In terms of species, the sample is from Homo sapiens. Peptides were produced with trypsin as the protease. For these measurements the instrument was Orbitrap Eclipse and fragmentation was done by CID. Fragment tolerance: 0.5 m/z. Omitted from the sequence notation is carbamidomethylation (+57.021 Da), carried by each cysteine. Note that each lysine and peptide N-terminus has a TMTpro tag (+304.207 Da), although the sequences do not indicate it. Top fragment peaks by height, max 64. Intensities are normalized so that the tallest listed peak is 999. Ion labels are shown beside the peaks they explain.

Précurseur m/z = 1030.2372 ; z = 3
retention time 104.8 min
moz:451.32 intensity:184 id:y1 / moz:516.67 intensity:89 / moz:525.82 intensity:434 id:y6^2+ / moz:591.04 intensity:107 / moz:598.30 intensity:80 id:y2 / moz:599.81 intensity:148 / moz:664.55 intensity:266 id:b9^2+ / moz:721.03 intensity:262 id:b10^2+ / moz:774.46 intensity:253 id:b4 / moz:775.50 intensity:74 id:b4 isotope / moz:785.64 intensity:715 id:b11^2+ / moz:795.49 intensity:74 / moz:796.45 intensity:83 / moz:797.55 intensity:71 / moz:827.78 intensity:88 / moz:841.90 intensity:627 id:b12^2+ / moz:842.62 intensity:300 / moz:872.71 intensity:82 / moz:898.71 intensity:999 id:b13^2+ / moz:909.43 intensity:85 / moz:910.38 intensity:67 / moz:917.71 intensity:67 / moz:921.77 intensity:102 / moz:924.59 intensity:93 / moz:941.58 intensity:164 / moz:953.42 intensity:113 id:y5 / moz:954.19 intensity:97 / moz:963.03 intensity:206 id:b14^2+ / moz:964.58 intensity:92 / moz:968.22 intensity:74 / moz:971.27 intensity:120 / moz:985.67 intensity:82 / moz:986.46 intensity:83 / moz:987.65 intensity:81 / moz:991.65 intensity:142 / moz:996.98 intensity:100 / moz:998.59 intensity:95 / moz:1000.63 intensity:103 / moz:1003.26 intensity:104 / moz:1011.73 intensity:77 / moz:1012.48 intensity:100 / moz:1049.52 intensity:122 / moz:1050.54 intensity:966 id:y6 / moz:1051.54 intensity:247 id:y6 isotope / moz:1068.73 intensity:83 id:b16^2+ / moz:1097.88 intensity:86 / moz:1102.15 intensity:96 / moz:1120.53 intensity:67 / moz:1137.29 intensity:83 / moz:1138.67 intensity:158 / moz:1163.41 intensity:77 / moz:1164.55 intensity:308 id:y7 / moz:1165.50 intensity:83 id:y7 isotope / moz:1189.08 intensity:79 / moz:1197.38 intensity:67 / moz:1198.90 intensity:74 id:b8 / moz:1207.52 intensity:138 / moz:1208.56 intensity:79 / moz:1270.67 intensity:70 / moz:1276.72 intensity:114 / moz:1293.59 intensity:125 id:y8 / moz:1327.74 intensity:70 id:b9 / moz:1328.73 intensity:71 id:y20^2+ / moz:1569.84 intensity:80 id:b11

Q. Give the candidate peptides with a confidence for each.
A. QEVLPLTLELEILENPPEEM[Oxidation]K (confidence 0.99)